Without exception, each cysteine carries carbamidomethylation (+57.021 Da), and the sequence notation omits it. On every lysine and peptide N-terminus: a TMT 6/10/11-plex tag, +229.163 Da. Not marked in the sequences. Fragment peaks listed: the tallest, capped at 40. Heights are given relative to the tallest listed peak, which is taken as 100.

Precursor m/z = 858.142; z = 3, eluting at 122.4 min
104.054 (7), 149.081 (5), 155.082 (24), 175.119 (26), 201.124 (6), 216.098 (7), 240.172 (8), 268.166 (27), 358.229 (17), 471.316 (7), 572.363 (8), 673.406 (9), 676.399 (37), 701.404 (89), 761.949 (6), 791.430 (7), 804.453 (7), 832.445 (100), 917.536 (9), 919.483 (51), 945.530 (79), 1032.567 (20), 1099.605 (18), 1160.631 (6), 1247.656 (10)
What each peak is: 832.445 b5, 701.404 b4, 945.530 b6, 919.483 y9, 676.399 y6, 268.166 internal-LPG, 175.119 y1, 155.082 internal-PG, 1032.567 y10, 1099.605 b8, 358.229 b1, 1247.656 y12, 673.406 a4, 917.536 a6, 572.363 b3, 791.430 y7, 216.098 internal-SQ, 804.453 a5, 471.316 b2, 104.054 imm(M), 1160.631 y11, 201.124 internal-LS
Assignment: QLTEMLPGILSQLGADSLTSLR
Match confidence: 99%
Modifications: only the fixed ones; Bonds covered: 14 of 21; Protein: Transcription factor BTF3 homolog 4 (btf3l4, Q6PC91); Residues: 93-114; Neutral mass: 2571.404 Da

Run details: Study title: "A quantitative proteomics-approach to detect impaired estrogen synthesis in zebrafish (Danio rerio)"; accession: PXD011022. The specimen is from Danio rerio. Conditions of this sample: material: testis; time: 21 days exposure. Proteolytic enzyme: trypsin. Recorded on Q Exactive.